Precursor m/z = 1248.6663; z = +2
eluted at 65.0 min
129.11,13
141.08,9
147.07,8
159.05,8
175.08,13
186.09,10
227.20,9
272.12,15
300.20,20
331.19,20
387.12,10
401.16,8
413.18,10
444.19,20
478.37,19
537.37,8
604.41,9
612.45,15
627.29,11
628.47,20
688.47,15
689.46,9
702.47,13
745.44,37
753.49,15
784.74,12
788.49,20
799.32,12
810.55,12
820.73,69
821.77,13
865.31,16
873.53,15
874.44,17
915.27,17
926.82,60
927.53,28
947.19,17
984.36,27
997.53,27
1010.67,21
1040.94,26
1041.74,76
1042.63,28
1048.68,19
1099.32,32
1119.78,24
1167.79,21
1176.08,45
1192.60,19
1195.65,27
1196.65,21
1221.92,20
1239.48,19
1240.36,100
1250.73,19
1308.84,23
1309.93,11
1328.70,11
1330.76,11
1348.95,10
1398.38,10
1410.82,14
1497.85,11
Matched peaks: 147.07 -> y1, 331.19 -> y3, 478.37 -> y4, 688.47 -> y6, 745.44 -> y7, 873.53 -> y8, 1010.67 -> y9, 1195.65 -> y11, 1308.84 -> y12, 784.74 -> y15++, 926.82 -> y18++, 1048.68 -> y20++, 1099.32 -> y21++, 300.20 -> b2, 401.16 -> b3, 1176.08 -> b22++, 129.11 -> y1-H2O, 627.29 -> b5-H2O, 799.32 -> b7-NH3, 272.12 -> a2, 159.05 -> immonium W, 689.46 -> y6 M+1, 1196.65 -> y11 M+1, 1309.93 -> y12 M+1
Suggested sequence: IWTEDGNLASTLGQHKGPIFALK
P(correct): 99%
PTMs: none
Theoretical neutral mass: 2495.3173 Da
Mass error: +0.3 ppm
Explained intensity: 36%
Bonds covered: 13 of 22
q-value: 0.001
From protein: F-box-like/WD repeat-containing protein TBL1X (Tbl1x, Q9QXE7)
Organism: Mus musculus
Neutral mass: 2495.318 Da

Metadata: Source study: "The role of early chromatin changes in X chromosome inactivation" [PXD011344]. Sample: Mus musculus. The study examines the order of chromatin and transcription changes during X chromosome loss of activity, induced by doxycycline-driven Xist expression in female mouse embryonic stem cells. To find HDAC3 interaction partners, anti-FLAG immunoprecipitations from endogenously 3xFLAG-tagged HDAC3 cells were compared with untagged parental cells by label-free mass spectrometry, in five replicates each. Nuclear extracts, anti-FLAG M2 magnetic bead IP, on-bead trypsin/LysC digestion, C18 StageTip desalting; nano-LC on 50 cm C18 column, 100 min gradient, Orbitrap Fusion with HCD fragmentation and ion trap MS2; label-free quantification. Sample conditions: strain: TX1072 female embryonic stem cell line or derived clone; material: embryonic stem cell nuclear extract; extract: anti-FLAG immunoprecipitation, on-bead digest. Digestion protease: trypsin. The measurements used Orbitrap Fusion as the mass spectrometer and HCD for fragmentation. Fragment tolerance: 0.5 m/z.